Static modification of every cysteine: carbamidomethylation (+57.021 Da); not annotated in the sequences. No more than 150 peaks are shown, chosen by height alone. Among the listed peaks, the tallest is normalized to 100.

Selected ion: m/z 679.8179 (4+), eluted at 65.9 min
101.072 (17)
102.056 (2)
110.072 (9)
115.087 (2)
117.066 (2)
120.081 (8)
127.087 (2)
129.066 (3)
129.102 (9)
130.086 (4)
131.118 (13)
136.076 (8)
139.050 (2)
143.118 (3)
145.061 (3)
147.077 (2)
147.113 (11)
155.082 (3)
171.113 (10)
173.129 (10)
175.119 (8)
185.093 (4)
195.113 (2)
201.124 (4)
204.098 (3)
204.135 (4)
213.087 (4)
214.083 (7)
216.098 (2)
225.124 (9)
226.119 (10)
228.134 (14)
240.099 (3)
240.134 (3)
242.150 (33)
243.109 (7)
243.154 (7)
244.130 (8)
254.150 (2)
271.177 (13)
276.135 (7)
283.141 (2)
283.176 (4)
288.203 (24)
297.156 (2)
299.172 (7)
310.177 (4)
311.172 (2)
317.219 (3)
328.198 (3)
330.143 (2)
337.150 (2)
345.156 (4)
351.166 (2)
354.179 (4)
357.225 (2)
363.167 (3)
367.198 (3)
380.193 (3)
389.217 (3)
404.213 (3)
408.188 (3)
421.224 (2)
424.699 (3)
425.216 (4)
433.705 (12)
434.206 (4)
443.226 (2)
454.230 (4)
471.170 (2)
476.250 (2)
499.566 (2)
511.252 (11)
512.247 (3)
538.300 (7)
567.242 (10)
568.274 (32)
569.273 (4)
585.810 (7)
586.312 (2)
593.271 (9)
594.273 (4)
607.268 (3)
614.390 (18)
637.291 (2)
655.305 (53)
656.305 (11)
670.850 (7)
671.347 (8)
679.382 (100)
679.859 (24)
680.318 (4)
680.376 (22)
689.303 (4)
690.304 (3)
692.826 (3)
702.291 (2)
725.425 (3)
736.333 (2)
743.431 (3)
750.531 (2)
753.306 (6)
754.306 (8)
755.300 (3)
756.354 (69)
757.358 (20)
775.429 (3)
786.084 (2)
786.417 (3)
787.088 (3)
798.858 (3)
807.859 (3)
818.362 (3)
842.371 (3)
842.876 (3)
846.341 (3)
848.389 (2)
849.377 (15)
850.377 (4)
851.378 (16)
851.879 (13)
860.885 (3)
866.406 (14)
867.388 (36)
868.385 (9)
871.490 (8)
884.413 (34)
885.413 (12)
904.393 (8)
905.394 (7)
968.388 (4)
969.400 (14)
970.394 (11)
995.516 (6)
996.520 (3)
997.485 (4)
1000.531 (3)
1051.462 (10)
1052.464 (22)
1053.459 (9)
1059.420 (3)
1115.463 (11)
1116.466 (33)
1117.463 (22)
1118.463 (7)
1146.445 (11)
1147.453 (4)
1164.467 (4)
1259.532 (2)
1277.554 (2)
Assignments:
147.113: y1 +K
310.177: y2 +Y
367.198: y3 +G
454.230: y4 +S
511.252: y5 +G
568.274: y6 +G
655.305: y7 +S
756.354: y8 +T
884.413: y9 +Q
171.113: b2 +LG
228.134: b3 +G
299.172: b4 +A
443.226: b6 +GS
129.102: y1-H2O
130.086: y1-NH3
147.077: y2-NH3²⁺
637.291: y7-H2O
866.406: y9-H2O
867.388: y9-NH3
433.705: y9-H2O²⁺
692.826: y15-H2O²⁺
425.216: b6-H2O
538.300: b7-H2O
807.859: b19-H2O²⁺
851.378: b20-H2O²⁺
143.118: a2
271.177: a4
117.066: int GS-CO
129.066: int GA
145.061: int GS
173.129: int SI-CO
201.124: int SI
216.098: int AGS
242.150: int IQ
243.109: int GGAG
101.072: imm(Q)
110.072: imm(H)
136.076: imm(Y)
243.154: int IQ isotope
434.206: y9-H2O²⁺ isotope
569.273: y6 isotope
656.305: y7 isotope
757.358: y8 isotope
851.879: b20-H2O²⁺ isotope
868.385: y9-NH3 isotope
885.413: y9 isotope
Rank 1: LGGAGSISVSHSGM[Oxidation]GSSSGSIQTSGGSGYK [strong, 90%]
Modified residues: oxidation on M14; Elemental formula: C109H178N34O45S; Theoretical neutral mass: 2715.2406 Da; Precursor mass error: +0.7 ppm; Share of listed intensity explained: 44%; Bond coverage: 13 of 29; Protein match: Keratin, type II cytoskeletal 2 oral (KRT76, Q01546); Measured neutral mass: 2715.242 Da

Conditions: Species sampled: Homo sapiens. Sample conditions: material: stimulated saliva; extract: LysC and trypsin digest; method: nano-LC C18 reversed phase, Q Exactive HF, top12 DDA HCD. The peptides come from proteins digested with trypsin. The fragments were produced by HCD.